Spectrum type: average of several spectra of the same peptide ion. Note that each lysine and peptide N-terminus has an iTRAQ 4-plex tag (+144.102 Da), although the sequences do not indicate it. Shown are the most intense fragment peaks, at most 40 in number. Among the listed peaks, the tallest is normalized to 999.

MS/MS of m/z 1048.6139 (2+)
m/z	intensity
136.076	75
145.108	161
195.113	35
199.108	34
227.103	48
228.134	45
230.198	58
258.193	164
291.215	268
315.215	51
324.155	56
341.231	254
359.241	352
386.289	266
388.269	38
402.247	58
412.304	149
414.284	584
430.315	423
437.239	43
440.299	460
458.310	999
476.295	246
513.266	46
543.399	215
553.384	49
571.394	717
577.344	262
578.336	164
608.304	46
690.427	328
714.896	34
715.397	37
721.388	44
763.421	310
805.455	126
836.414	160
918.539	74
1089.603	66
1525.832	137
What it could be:
#1 LTVLPPELGNLDLTGQK (near certain)
Mods: only the fixed ones; Explained intensity: 79%; Order taken from the database: P6-L8, G9-N10, G15-Q16
Annotated peaks: 458.310 b3, 571.394 b4, 440.299 b3-H2O, 430.315 a3, 359.241 b2, 690.427 y5, 763.421 y13²⁺, 291.215 y1, 577.344 y4, 341.231 b2-H2O, 476.295 y3, 543.399 a4, 258.193 b1, 145.108 whole tag, 1525.832 y13, 805.455 y6, 918.539 y7, 1089.603 y9, 402.247 y2-NH3, 230.198 a1, 324.155 internal PPE, 553.384 b4-H2O, 227.103 internal PE, 608.304 internal PPELGN, 228.134 internal NL, 437.239 internal LPPE, 715.397 y12²⁺+i, 195.113 internal PP, 714.896 y12²⁺, 199.108 internal PE-CO

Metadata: Organism of origin: Plasmodium falciparum. MS2 fragmentation method: HCD.